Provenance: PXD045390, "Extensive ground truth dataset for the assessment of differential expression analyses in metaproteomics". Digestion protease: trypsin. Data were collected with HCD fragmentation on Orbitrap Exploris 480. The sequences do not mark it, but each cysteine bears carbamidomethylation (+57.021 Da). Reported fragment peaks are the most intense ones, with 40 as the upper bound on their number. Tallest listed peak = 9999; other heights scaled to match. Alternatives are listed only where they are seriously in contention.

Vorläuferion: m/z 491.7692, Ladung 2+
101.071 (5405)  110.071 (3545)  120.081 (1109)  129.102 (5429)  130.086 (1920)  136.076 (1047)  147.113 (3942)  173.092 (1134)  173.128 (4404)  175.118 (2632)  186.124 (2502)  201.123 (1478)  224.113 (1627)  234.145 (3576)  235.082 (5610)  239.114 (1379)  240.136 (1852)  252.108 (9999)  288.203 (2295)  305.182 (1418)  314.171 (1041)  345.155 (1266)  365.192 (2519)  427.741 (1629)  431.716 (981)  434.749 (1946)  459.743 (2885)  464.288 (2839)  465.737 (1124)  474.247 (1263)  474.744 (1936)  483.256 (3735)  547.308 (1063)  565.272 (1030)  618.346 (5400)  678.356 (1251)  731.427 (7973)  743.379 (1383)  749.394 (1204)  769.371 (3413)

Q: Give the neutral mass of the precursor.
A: In daltons, 981.524, from (m/z − 1.00728) × 2.

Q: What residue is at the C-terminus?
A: Lysine (K).

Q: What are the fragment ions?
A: y1 +K 147.113, y2 +S 234.145, y3 +A 305.182, y5 +EL 547.308, y6 +A 618.346, y7 +L 731.427, y8^2 +H 434.749, b2 +NH 252.108, b3 +L 365.192, b5 +AE 565.272, b6 +L 678.356, b7 +A 749.394, y1-H2O 129.102, y1-NH3 130.086, y4-NH3^2 201.123, b2-NH3 235.082, a2 224.113, precursor-NH3^2 483.256, int. LAE 314.171, imm. H 110.071

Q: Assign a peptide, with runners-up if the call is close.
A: NHLAELASK (99%)